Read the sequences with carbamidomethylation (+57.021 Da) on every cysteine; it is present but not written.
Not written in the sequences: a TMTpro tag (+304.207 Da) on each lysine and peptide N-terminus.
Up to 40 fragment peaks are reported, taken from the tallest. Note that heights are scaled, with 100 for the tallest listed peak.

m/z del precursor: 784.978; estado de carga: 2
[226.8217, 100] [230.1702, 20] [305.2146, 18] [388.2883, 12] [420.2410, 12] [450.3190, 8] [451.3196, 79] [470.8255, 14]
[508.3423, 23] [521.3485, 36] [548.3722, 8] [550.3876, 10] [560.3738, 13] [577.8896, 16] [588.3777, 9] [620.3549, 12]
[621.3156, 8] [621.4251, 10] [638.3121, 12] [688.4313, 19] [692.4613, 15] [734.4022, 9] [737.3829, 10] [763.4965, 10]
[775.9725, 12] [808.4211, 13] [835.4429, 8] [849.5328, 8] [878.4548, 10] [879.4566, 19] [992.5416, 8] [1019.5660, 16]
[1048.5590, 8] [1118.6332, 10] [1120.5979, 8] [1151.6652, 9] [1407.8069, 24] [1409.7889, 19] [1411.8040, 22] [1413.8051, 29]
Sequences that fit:
  LSDSGLAAVK | 99%
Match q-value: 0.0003
Protein's organism: Bdellovibrio bacteriovorus
Order not fixed by the main ion series: S2-D3, S4-L6
Matched peaks: 305.2146 is whole tag, 451.3196 is y1, 550.3876 is y2, 620.3549 is b3, 621.4251 is y3, 692.4613 is y4, 775.9725 is precursor-H2O 2+, 1019.5660 is b8, 1118.6332 is b9, 1151.6652 is y9
Likely co-fragmented peptide: DSMVAALQK, 2+, precursor 785.96. Ions: 638.3121 is b3, 737.3829 is b4, 763.4965 is y4, 808.4211 is b5, 879.4566 is b6, 992.5416 is b7, 1120.5979 is b8

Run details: Species sampled: Bdellovibrio bacteriovorus HD100. Sample conditions: strain: HD100 and K-12 MG1655; material: cell pellet; genotype: wild type; medium: Ca/HEPES buffer. The peptides result from digestion with trypsin. The instrument used was Orbitrap Fusion Lumos.